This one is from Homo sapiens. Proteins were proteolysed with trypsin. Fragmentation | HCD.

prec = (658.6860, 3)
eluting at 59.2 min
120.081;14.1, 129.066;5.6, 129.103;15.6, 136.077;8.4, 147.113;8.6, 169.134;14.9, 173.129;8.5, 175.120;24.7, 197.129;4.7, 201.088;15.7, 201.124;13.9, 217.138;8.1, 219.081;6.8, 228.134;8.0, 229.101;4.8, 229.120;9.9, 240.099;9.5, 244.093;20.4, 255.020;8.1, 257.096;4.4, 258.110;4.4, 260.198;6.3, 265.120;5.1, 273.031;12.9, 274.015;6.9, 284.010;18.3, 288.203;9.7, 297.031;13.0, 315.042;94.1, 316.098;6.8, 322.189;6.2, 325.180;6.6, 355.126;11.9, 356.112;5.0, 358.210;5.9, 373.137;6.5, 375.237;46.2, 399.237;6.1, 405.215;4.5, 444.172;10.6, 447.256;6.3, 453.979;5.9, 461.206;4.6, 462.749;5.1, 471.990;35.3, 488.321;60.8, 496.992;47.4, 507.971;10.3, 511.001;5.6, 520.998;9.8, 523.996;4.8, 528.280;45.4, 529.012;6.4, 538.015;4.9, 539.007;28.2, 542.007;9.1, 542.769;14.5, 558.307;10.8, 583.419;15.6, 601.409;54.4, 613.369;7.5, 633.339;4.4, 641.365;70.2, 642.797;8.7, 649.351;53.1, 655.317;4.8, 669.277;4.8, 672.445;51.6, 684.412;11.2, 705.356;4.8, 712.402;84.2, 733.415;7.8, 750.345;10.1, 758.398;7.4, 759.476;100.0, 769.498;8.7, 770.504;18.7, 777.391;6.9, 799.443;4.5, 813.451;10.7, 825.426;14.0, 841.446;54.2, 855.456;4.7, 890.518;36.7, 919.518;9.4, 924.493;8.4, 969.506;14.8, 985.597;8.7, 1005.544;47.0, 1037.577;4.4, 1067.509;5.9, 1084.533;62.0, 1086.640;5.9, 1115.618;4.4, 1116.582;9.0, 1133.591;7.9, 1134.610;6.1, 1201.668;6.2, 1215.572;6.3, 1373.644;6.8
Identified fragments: 175.12 = y1, 288.20 = y2, 375.24 = y3, 488.32 = y4, 601.41 = y5, 672.45 = y6, 759.48 = y7, 890.52 = y8, 1005.54 = y9, 399.24 = b3, 528.28 = b4, 641.37 = b5, 712.40 = b6, 841.45 = b7, 969.51 = b8, 1084.53 = b9, 542.77 = b9++, 1215.57 = b10, 1373.64 = b12, 358.21 = y3-NH3, 1116.58 = y10-NH3, 1067.51 = b9-NH3, 642.80 = b11-H2O++, 613.37 = a5, 684.41 = a6, 813.45 = a7, 173.13 = int. IS-CO, 201.09 = int. AE, 201.12 = int. IS, 219.08 = int. MS, 240.10 = int. EQ-H2O, 244.09 = int. QD, 258.11 = int. EQ, 355.13 = int. EQD-H2O, 373.14 = int. EQD, 444.17 = int. AEQD
Sequence: REIEIAEQDMSALISLR
ID confidence: 99%
Other candidates: none in contention
Elemental formula: C83H144N24O29S
Protein match: S-adenosylhomocysteine hydrolase-like protein 1 (AHCYL1, O43865)
Order taken from the database: R1-I3